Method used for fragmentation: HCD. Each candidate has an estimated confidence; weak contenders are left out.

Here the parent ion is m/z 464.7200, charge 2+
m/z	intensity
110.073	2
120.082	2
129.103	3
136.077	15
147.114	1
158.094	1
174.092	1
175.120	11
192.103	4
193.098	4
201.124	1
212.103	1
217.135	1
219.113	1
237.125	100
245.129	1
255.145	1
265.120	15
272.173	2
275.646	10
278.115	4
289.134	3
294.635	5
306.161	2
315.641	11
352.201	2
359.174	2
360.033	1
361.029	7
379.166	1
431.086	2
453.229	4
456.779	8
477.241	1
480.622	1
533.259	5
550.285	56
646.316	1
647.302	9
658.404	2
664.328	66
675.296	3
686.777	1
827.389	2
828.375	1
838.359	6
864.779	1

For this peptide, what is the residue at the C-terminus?
It is arginine (R).

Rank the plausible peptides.
  TYNPFMR (90%)

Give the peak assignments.
120.08 immonium F; 136.08 immonium Y; 158.09 y1-NH3; 175.12 y1; 212.10 internal NP; 217.14 internal PF-CO; 237.13 a2; 245.13 internal PF; 265.12 b2; 275.65 y4^2; 278.12 internal YN; 289.13 y2-NH3; 306.16 y2; 359.17 internal NPF; 379.17 b3; 453.23 y3; 533.26 y4-NH3; 550.29 y4; 647.30 y5-NH3; 664.33 y5; 827.39 y6

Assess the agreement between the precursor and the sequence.
Error -2.0 ppm vs. calculated m/z 464.7209.

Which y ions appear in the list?
y1, y2, y3, y4, y5 and y6.

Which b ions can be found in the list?
b2 and b3.

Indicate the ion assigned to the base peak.
That's a2 at m/z 237.125, in other words the first 2 residues (TY), charge 1+, minus CO.